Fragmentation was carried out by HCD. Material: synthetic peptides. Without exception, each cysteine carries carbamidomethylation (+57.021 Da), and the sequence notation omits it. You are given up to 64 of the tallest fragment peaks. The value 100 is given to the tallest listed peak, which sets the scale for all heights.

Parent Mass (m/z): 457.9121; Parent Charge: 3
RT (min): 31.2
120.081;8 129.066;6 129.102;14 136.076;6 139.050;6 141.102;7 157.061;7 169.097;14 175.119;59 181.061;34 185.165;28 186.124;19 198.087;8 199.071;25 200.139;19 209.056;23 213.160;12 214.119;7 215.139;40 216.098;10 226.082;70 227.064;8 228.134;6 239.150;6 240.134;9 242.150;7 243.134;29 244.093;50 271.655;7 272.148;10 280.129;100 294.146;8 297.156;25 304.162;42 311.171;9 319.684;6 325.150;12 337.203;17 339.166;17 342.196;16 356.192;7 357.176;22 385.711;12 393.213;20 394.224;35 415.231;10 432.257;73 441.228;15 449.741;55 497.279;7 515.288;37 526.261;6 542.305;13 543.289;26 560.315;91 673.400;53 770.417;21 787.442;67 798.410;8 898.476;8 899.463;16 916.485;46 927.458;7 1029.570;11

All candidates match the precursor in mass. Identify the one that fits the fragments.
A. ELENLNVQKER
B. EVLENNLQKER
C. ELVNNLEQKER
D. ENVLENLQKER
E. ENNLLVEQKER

Pick D, ENVLENLQKER. Count the b and y ions that match: 5 for A, 9 for B, 7 for C, 12 for D and 5 for E.

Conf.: 0.99
Peak assignments:
- y1, 175.12
- int(VL-CO), 185.17
- int(NV-CO), 186.12
- int(NL-CO), 200.14
- int(VL), 213.16
- int(NV), 214.12
- int(LE-CO), 215.14
- a2, 216.10
- b2-H2O, 226.08
- b2-NH3, 227.06
- int(NL), 228.13
- int(LQ), 242.15
- int(LE), 243.13
- b2, 244.09
- y4-H2O^2, 271.66
- y4-NH3^2, 272.15
- y2, 304.16
- b3-H2O, 325.15
- y5^2, 337.20
- int(LEN-H2O), 339.17
- int(NLQ), 356.19
- int(LEN), 357.18
- y6-NH3^2, 385.71
- y6^2, 394.22
- y3-NH3, 415.23
- y3, 432.26
- y7-H2O^2, 449.74
- y8^2, 515.29
- y4-H2O, 542.31
- y4-NH3, 543.29
- y4, 560.32
- y5, 673.40
- y6-NH3, 770.42
- y6, 787.44
- y7-H2O, 898.48
- y7-NH3, 899.46
- y7, 916.49
- y8, 1029.57